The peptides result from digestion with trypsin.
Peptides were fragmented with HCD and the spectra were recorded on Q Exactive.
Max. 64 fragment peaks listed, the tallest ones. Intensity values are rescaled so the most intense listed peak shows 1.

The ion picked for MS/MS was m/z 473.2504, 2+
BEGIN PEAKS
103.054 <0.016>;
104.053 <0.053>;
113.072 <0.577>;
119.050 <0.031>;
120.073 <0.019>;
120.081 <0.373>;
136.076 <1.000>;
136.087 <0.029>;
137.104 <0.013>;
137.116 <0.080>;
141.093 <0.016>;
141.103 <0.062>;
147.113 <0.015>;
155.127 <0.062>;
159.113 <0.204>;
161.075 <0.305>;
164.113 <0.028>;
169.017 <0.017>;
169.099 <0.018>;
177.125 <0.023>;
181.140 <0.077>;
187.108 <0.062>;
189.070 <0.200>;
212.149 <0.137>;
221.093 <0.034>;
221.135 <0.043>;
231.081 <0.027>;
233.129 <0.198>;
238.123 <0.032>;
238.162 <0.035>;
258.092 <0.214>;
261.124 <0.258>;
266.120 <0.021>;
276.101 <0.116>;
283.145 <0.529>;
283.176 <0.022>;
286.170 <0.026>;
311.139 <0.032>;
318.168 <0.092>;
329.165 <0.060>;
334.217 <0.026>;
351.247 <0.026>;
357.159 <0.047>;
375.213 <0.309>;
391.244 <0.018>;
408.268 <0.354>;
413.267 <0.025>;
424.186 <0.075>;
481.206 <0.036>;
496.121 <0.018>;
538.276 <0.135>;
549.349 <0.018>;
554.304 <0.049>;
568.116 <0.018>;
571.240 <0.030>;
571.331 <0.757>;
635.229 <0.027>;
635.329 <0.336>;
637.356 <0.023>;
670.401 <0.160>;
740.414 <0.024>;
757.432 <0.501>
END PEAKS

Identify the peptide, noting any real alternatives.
{"GMSVYGLGR(+6)": 0.99}

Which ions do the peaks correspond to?
  104.053 M immonium
  136.076 Y immonium
  159.113 int SV-CO
  161.075 a2
  164.113 y1-NH3
  169.099 int SV-H2O
  181.140 y1
  187.108 int SV
  189.070 b2
  221.093 int YG
  221.135 y2-NH3
  238.162 y2
  258.092 b3-H2O
  276.101 b3
  286.170 y5^2+
  334.217 y3-NH3
  351.247 y3
  357.159 b4-H2O
  391.244 y4-NH3
  408.268 y4
  554.304 y5-NH3
  571.331 y5
  670.401 y6
  740.414 y7-NH3
  757.432 y7

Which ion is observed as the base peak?
The m/z 136.076 peak is Y immonium, meaning the immonium ion of tyrosine.